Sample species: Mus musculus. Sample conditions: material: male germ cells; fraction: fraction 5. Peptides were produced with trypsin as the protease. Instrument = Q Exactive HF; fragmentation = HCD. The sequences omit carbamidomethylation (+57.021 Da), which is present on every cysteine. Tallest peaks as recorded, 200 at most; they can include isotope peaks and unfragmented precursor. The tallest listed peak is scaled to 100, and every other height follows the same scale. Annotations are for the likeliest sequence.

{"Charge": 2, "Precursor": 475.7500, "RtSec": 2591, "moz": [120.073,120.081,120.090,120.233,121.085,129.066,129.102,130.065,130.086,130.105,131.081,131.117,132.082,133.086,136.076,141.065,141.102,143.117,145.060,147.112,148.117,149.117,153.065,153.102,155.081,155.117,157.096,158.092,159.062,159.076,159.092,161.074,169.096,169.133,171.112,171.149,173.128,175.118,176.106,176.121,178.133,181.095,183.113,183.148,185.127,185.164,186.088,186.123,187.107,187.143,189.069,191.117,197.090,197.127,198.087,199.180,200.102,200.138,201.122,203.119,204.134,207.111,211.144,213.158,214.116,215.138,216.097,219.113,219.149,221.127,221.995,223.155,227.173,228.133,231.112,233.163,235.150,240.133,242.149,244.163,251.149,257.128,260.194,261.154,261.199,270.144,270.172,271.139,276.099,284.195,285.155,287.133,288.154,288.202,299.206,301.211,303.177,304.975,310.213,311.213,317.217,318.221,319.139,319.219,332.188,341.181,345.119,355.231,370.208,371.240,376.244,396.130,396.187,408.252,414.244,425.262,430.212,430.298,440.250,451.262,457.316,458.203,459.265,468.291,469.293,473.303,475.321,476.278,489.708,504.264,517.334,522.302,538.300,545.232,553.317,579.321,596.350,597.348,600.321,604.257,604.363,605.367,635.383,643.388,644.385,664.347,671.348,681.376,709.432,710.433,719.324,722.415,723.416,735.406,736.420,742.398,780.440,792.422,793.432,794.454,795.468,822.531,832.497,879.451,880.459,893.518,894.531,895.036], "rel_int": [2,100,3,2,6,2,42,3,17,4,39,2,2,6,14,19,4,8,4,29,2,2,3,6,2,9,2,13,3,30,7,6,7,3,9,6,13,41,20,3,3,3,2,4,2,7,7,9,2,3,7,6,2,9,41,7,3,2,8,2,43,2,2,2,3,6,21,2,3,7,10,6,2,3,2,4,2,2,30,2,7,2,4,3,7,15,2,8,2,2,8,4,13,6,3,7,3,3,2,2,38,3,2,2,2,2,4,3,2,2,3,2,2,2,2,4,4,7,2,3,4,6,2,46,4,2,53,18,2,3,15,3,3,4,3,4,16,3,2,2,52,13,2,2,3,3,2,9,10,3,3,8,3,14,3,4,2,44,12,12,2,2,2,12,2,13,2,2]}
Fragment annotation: 147.112 (y1+ +K) | 204.134 (y2+ +G) | 317.217 (y3+ +L) | 430.298 (y4+ +L) | 517.334 (y5+ +S) | 604.363 (y6+ +S) | 735.406 (y7+ +M) | 792.422 (y8+ +G) | 879.451 (y9+ +S) | 159.076 (b2+ +AS) | 216.097 (b3+ +G) | 129.102 (y1-H2O+) | 130.086 (y1-NH3+) | 186.123 (y2-H2O+) | 187.107 (y2-NH3+) | 299.206 (y3-H2O+) | 141.065 (b2-H2O+) | 198.087 (b3-H2O+) | 131.081 (a2+) | 270.144 (internal SSL-H2O) | 276.099 (internal SGM) | 284.195 (internal LLG) | 288.154 (internal SSL) | 130.105 (y1-H2O+ 13C) | 132.082 (a2+ 13C) | 148.117 (y1+ 13C) | 318.221 (y3+ 13C) | 605.367 (y6+ 13C) | 793.432 (y8+ 13C) | 880.459 (y9+ 13C)
Best candidate: ASGMSSLLGK
Chance of being right: 0.99
Elemental formula: C39H71N11O14S
Theoretical neutral mass: 949.4903 Da
Share of listed intensity explained: 39%
Cleavages seen: 9 of 9
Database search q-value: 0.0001
From protein: Craniofacial development protein 1 (Cfdp1, O88271)
Protein positions: 217-226
Organism: Mus musculus
Measured neutral mass: 949.485 Da
Residues whose order the peaks leave open: none